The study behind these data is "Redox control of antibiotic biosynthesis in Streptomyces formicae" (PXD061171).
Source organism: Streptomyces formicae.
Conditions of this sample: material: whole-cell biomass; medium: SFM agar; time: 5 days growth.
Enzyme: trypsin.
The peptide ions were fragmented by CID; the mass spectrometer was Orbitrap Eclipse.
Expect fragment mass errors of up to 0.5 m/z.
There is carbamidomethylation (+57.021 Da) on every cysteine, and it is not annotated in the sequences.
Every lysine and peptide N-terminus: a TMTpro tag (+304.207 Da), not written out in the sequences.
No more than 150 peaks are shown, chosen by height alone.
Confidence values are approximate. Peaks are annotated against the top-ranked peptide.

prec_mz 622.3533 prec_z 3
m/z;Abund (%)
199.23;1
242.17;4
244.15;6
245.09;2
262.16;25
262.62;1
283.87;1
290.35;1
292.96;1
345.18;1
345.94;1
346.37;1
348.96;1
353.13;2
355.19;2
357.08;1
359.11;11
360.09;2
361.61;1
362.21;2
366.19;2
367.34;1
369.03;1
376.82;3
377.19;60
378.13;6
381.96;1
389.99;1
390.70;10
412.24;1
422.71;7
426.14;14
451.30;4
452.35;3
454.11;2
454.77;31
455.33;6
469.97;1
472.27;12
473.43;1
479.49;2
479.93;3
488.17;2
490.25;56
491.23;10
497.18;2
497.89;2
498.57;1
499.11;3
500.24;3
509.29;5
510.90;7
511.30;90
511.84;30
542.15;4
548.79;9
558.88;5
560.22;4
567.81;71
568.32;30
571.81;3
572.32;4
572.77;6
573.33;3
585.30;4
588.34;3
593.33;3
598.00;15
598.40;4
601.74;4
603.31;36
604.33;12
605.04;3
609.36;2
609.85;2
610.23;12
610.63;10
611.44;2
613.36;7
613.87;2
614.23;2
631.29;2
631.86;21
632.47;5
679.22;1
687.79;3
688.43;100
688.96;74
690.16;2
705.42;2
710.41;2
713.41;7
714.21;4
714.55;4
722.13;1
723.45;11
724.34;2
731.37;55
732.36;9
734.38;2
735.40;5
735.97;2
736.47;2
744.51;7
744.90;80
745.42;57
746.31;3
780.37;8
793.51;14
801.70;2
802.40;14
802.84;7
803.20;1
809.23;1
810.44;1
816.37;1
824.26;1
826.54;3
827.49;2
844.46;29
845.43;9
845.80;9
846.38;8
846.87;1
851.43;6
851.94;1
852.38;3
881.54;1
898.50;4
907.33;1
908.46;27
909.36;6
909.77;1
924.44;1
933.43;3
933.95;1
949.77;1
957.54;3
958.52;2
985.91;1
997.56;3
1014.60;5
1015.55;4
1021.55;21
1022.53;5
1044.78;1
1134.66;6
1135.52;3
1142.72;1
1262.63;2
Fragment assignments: 262.16 -> y2 +SR; 377.19 -> y3 +D; 490.25 -> y4 +I; 603.31 -> y5 +L; 731.37 -> y6 +Q; 844.46 -> y7 +L; 422.71 -> y7^2; 957.54 -> y8 +L; 1014.60 -> y9 +G; 571.81 -> y11^2 +GA; 723.45 -> b4; 780.37 -> b5 +G; 390.70 -> b5^2; 851.43 -> b6 +A; 908.46 -> b7 +G; 454.77 -> b7^2; 1021.55 -> b8 +L; 511.30 -> b8^2; 1134.66 -> b9 +L; 567.81 -> b9^2; 1262.63 -> b10 +Q; 631.86 -> b10^2; 688.43 -> b11^2 +L; 744.90 -> b12^2 +I; 802.40 -> b13^2 +D; 845.80 -> b14^2 +S; 244.15 -> y2-H2O; 359.11 -> y3-H2O; 472.27 -> y4-H2O; 585.30 -> y5-H2O; 713.41 -> y6-H2O; 997.56 -> y9-NH3; 705.42 -> b4-H2O; 793.51 -> b13-H2O^2; 360.09 -> y3-H2O M+1; 378.13 -> y3 M+1; 473.43 -> y4-H2O M+1; 491.23 -> y4 M+1; 604.33 -> y5 M+1; 724.34 -> b4 M+1; 845.43 -> y7 M+1; 909.36 -> b7 M+1; 958.52 -> y8 M+1; 1015.55 -> y9 M+1; 1022.53 -> b8 M+1; 1135.52 -> b9 M+1
Best hit: PGTYGAGLLQLIDSR
ID confidence: firm, 99%
Modified residues: only the fixed ones | Share of listed intensity explained: 65% | Cleavages seen: 11 of 14 | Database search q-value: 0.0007 | Order not fixed by the main ion series: P1-Y4